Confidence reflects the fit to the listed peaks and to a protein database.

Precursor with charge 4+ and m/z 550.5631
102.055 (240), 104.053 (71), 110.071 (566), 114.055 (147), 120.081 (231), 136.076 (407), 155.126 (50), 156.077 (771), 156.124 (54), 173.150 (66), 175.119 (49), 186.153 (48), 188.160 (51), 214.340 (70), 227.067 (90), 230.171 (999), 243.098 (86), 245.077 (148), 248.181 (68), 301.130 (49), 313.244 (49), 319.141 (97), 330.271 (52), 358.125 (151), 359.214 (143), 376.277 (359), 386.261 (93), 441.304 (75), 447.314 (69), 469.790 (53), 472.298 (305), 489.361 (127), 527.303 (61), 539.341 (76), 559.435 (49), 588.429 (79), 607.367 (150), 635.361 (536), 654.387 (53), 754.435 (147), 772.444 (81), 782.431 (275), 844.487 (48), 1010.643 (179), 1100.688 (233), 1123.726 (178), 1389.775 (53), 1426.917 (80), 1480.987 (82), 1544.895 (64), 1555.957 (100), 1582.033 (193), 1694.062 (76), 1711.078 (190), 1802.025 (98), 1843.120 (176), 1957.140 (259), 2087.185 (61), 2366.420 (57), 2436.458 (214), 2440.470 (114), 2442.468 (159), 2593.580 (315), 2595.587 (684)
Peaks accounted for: y1 at 376.277, y2 at 539.341, y4 at 1010.643, y5 at 1123.726, y6 at 1480.987, y7 at 1582.033, y8 at 1711.078, y10 at 1957.140, b1 at 114.055, b2 at 243.098, b3 at 358.125, y8-NH3 at 1694.062, imm(E) at 102.055, imm(M) at 104.053, imm(Y) at 136.076, tag ion at 230.171
Putative IDs:
  (ac)-AEDMETK(tmt)IK(tmt)NYK(tmt) | 0.99
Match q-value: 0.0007
From protein: Cytochrome c oxidase subunit 6B1 (COX6B1, P14854)
Neutral mass: 2198.223 Da
Order not shown by the fragments: K9-N10

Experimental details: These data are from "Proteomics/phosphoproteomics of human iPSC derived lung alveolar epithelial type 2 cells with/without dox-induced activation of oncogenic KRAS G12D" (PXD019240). Organism of origin: Homo sapiens. The sample: strain: iPSC line with NKX2-1 GFP and SFTPC tdTomato reporters; material: iPSC-derived alveolar epithelial type 2 cells; genotype: doxycycline-inducible KRAS G12D in AAVS1; extract: whole proteome; tmt mix: doxycycline vs vehicle. Proteins were cut into peptides with trypsin. Note that the instrument was Q Exactive HF-X. Processing: isotope clusters collapsed and converted to charge 1; other peaks left as measured.